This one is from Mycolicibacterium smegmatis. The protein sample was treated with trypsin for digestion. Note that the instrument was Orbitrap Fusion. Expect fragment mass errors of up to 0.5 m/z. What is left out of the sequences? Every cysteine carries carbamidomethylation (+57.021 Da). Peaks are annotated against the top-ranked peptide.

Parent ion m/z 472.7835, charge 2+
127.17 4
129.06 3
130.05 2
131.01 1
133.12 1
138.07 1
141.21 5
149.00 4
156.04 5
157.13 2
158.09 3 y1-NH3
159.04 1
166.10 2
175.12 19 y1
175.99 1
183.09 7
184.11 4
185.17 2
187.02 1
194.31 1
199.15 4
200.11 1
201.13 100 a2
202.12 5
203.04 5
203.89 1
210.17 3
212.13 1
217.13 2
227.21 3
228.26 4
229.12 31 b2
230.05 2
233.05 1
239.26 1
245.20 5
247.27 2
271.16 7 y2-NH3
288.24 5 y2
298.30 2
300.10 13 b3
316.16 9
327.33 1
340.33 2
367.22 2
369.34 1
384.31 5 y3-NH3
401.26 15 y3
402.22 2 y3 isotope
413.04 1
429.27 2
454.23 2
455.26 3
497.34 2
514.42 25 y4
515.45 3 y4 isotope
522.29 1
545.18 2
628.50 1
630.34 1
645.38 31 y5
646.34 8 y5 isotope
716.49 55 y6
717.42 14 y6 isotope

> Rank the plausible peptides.
1. DLAMLLLR [very strong]

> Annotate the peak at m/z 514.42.
You are looking at y4 at m/z 514.42, which corresponds to the last 4 residues (LLLR), charge 1+.

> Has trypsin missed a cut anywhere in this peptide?
Missed sites: 0.

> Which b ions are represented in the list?
b2 and b3.